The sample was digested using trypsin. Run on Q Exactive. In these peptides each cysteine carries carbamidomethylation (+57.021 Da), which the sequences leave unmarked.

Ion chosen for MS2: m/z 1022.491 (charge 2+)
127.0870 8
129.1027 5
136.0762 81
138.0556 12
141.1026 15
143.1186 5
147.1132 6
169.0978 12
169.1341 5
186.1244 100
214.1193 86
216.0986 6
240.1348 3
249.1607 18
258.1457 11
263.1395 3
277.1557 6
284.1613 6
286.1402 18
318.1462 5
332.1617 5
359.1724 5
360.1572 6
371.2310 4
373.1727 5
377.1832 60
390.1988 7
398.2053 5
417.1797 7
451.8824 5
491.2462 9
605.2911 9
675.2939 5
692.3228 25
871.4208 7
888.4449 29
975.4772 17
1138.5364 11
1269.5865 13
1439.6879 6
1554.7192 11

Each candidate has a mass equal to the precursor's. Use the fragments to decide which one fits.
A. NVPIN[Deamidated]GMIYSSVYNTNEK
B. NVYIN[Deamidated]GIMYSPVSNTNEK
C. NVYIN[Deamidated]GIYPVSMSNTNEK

Answer: B

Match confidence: 0.99
Peak labels: 129.10 y1-H2O+; 136.08 Imm-Y; 147.11 y1+; 186.12 a2+; 214.12 b2+; 216.10 internal NT; 249.16 internal YI-CO; 258.15 y2-H2O+; 263.14 internal VY; 277.16 internal YI; 284.16 internal SPV; 286.14 internal IN[Deamidated]G; 359.17 b3-H2O+; 360.16 b3-NH3+; 373.17 y3-NH3+; 377.18 b3+; 390.20 y3+; 398.21 internal PVSN; 417.18 internal N[Deamidated]GIM; 491.25 y4+; 605.29 b5+; 675.29 y6-NH3+; 692.32 y6+; 871.42 y8-NH3+; 888.44 y8+; 975.48 y9+; 1138.54 y10+; 1269.59 y11+; 1439.69 b13+; 1554.72 y14+